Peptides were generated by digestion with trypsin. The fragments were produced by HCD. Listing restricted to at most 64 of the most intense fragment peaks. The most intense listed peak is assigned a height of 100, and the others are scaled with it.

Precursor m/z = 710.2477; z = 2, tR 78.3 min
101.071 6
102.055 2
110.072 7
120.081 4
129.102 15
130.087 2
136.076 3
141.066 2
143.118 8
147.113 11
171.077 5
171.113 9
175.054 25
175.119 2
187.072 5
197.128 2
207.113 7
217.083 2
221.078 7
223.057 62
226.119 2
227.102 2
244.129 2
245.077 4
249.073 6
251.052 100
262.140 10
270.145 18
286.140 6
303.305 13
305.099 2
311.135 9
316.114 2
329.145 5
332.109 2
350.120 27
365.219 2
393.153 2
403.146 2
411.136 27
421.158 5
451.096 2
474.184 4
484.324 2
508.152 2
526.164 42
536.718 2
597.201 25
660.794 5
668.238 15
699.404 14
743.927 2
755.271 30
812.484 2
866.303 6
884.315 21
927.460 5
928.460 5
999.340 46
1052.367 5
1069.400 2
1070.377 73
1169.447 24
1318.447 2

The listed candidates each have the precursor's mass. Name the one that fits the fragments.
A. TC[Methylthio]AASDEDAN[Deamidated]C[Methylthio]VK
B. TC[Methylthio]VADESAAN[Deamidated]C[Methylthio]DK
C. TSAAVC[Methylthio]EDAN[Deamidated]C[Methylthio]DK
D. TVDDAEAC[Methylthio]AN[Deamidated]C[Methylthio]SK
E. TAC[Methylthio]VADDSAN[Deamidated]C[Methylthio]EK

Candidate B. Series b and y, matched ions: 4 for A, 15 for B, 6 for C, 2 for D and 4 for E.

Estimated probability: 99%
Fragment assignments:
mz,ion
102.06,imm. E
129.10,y1-H2O
130.09,y1-NH3
143.12,int. VA-CO
147.11,y1
171.11,int. VA
187.07,int. AD
217.08,int. ES
221.08,int. C[Methylthio]V-CO
223.06,a2
244.13,y2-H2O
245.08,int. DE
249.07,int. C[Methylthio]V
251.05,b2
262.14,y2
286.14,int. VAD
316.11,int. ADE
332.11,b3-H2O
350.12,b3
403.15,b4-H2O
411.14,y3
421.16,b4
451.10,int. AN[Deamidated]C[Methylthio]D
508.15,y4-H2O
526.16,y4
597.20,y5
668.24,y6
755.27,y7
866.30,y8-H2O
884.32,y8
999.34,y9
1052.37,y10-H2O
1070.38,y10
1169.45,y11
1318.45,y12